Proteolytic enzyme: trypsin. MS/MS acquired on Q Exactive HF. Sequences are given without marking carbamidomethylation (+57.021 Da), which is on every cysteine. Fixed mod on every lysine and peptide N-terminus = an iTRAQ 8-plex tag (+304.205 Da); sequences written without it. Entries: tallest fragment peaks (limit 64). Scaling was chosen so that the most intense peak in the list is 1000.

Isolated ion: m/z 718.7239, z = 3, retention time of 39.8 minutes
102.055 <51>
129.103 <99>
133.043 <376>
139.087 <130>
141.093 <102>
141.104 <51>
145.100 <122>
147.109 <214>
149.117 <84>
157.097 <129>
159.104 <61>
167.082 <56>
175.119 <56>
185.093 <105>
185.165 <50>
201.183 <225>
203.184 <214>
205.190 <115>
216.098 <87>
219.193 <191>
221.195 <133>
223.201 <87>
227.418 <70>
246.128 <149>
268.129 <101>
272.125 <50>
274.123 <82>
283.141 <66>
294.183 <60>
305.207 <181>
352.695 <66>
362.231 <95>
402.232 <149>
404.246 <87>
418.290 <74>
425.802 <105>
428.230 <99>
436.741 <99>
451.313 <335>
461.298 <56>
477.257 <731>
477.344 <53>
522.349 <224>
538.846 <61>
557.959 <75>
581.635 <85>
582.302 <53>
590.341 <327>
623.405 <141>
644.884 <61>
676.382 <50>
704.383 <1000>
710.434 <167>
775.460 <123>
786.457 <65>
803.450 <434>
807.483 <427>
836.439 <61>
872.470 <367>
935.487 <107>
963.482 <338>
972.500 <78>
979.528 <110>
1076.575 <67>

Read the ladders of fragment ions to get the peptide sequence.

The precursor has m/z 718.7239 and charge 3+, which gives a neutral mass of 2153.150 Da.

y series | from C-terminus | start H2O + H+ (19.018):
y1 451.313: +432.295 = K(+304.21)
y2 522.349: +71.036 = A
y3 623.405: +101.056 = T
y4 710.434: +87.029 = S
y5 807.483: +97.049 = P
y7 979.528: +172.045 = a gap consistent with D + G
Mass difference, last y ion to MH+: 1174.63 = residues not identified by this step

The b series goes from the N-terminus, and its starting value is a proton (1.007):
b1 362.231: +361.224 = G with the terminal +304.21
b2 477.257: +115.026 = D
b3 590.341: +113.084 = L/I
b4 704.383: +114.042 = N
b5 803.450: +99.067 = V
b6 963.482: +160.032 = C(+57.02)
b7 1076.575: +113.093 = L/I

Joining the ladders at b 1076.575 and y 979.528: 99.06 = V

Combined: GDLNVCLV{172.045}PSTAK. These steps give only the mass of each gap. I and L are not distinguished.

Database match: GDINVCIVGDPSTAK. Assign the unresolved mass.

172.045 = GD (calculated 172.048)
Calculated mass 2153.161 Da; observed 2153.150 Da.

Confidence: 0.99
Fragment assignments: 129.103 = int. VG-28 | 133.043 = Imm-C(cam) | 157.097 = int. VG | 167.082 = int. PS-18 | 185.093 = int. PS | 246.128 = int. CI-28 | 274.123 = int. CI | 362.231 = b1 | 404.246 = y5^2 | 451.313 = y1 | 477.257 = b2 | 522.349 = y2 | 590.341 = b3 | 623.405 = y3 | 704.383 = b4 | 710.434 = y4 | 775.460 = a5 | 803.450 = b5 | 807.483 = y5 | 935.487 = a6 | 963.482 = b6 | 979.528 = y7 | 1076.575 = b7